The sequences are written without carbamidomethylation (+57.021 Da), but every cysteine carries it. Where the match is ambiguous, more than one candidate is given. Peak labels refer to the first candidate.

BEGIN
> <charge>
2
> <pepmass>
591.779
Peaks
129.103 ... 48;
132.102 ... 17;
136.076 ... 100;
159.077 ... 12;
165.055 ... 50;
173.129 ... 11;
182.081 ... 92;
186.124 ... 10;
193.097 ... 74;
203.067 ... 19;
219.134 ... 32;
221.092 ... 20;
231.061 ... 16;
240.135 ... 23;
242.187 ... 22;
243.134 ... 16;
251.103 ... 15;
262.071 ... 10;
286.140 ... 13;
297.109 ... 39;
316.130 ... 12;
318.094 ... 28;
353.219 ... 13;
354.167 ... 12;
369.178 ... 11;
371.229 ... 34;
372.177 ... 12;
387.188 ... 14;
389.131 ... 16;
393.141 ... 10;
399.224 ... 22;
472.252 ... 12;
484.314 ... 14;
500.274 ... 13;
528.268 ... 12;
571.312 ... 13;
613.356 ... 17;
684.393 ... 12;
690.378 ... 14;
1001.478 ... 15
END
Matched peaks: 182.08 y1, 297.11 y2, 242.19 b2, 371.23 b3, 484.31 b4, 613.36 b5, 684.39 b6, 1001.48 b9, 353.22 b3-H2O, 318.09 int(SDD), 354.17 int(ELE-H2O), 372.18 int(ELE), 389.13 int(ASDD), 500.27 int(KELE), 136.08 imm Y
Match: LKELEASDDY
Chance of being right: 0.99
Elemental formula: C51H79N11O21
Theoretical neutral mass: 1181.5452 Da
Explained intensity: 46%
Backbone bonds with an ion: 7 of 9
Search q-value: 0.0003
Taxon: Caenorhabditis elegans
Neutral mass: 1181.543 Da

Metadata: Derived from Caenorhabditis elegans. Recorded for this sample: strain: syp-4::ha(ie29); gfp::cosa-1(meIs8); genotype: HA-tagged SYP-4, GFP-tagged COSA-1; material: meiotic nuclei from germline; time: young adult (48 hours after L1); medium: peptone-enriched nematode growth medium with E. coli OP50; treatment: bait: anti-HA antibody (SYP-4::HA); extract: anti-HA immunoprecipitation, in-gel digestion. Proteolytic enzyme: chymotrypsin.